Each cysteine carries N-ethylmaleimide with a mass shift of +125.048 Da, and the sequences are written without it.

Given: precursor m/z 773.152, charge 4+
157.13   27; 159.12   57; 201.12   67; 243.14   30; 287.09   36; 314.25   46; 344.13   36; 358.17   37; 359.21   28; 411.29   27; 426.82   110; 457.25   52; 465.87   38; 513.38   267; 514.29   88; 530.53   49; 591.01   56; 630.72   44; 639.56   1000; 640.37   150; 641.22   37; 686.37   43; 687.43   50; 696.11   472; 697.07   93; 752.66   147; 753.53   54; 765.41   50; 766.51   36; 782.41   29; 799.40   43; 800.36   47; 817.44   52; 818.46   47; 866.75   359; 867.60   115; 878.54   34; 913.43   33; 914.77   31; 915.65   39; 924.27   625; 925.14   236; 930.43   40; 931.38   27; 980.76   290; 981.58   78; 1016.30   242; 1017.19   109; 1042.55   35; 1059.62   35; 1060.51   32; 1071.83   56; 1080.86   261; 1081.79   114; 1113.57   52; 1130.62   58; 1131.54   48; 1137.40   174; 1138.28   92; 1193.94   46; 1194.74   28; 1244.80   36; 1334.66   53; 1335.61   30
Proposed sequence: DGNASGTTLLEALDCILPPTRPTDKPLR
Assignment confidence: 99%
Chemical formula: C133H221N37O45S; Monoisotopic mass: 3088.5863 Da; Share of listed intensity explained: 68%; Backbone bonds with an ion: 13 of 27; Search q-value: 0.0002; Order not fixed by the main ion series: D1-N3, S5-T8, C15-I16, P19-D24, K25-R28
Peaks accounted for:
- y1-18, 157.13
- b3, 287.09
- b4, 358.17
- y4, 513.38
- y4 isotope, 514.29
- y10(2+), 591.01
- y11(2+), 639.56
- b8-18, 686.37
- y12(2+), 696.11
- y13(2+) or y19-18(3+), 752.66
- b9-18, 799.40
- b9-17, 800.36
- b9, 817.44
- y14(2+), 866.75
- b10-17, 913.43
- y15(2+), 924.27
- b10, 930.43
- b10 isotope, 931.38
- y16(2+), 980.76
- y17(2+), 1016.30
- b11-17, 1042.55
- b11, 1059.62
- y18(2+), 1080.86
- b12-17, 1113.57
- b12, 1130.62
- b12 isotope, 1131.54
- y19(2+), 1137.40
- y20(2+), 1193.94

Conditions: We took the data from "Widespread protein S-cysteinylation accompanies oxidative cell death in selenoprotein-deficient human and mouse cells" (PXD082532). The study's record names Homo sapiens and Mus musculus. In situ TCA precipitation, lysis with NEM thiol blocking, acetone re-precipitation, in-gel trypsin digestion; C18 nanoLC 130-min gradient, Orbitrap Fusion Lumos with FAIMS (-40/-55/-70 V), DDA with HCD and ion-trap MS2. Digestion protease: trypsin. Note that the data were acquired on Orbitrap Fusion Lumos with HCD fragmentation. Expect fragment mass errors of up to 0.5 m/z.